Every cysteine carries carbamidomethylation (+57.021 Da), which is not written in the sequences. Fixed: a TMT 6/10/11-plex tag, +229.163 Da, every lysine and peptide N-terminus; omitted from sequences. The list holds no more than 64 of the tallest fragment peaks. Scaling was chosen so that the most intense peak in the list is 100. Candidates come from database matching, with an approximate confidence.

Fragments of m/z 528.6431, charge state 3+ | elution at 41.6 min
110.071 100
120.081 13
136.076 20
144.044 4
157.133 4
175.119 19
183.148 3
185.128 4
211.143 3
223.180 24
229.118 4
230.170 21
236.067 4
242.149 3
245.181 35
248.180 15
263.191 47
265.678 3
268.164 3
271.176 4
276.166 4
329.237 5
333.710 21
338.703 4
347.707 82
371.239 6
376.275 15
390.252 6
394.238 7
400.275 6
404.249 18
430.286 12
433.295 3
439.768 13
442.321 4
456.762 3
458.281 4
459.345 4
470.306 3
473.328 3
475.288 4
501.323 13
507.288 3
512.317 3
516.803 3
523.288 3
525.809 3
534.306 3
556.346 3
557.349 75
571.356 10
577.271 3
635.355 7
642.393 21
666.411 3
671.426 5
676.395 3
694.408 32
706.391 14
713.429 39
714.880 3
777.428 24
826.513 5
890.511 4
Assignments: 175.119 = y1, 534.306 = y4, 635.355 = y5, 706.391 = y6, 777.428 = y7, 890.511 = y8, 329.237 = b1, 442.321 = b2, 557.349 = b3, 694.408 = b4, 347.707 = b4^2, 404.249 = b5^2, 439.768 = b6^2, 475.288 = b7^2, 525.809 = b8^2, 470.306 = y4-CH4SO, 571.356 = y5-CH4SO, 642.393 = y6-CH4SO, 713.429 = y7-CH4SO, 826.513 = y8-CH4SO, 676.395 = b4-H2O, 338.703 = b4-H2O^2, 516.803 = b8-H2O^2, 666.411 = a4, 157.133 = LA-CO internal, 185.128 = LA internal, 229.118 = LD internal, 110.071 = imm H, 230.170 = whole tag
Proposed peptides:
1. VLDHLAATIM(+15.99)VR - firm, 99%
PTMs: oxidation on M10
Chemical formula: C67[13C]4H123N18[15N]O19S
Precursor error: +0.4 ppm
Bonds covered: 9 of 11
Neutral mass: 1582.907 Da

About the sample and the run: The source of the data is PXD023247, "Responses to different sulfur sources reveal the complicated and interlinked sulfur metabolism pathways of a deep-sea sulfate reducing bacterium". Sample from Oceanidesulfovibrio marinus. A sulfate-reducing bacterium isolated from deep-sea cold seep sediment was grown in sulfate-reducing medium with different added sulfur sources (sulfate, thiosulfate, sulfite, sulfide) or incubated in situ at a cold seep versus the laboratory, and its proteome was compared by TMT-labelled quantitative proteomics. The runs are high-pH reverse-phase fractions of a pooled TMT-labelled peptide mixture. Recorded for this sample: run type: fraction series; strain: CS1; material: cells. Digestion: trypsin. Setup: Q Exactive Plus, HCD.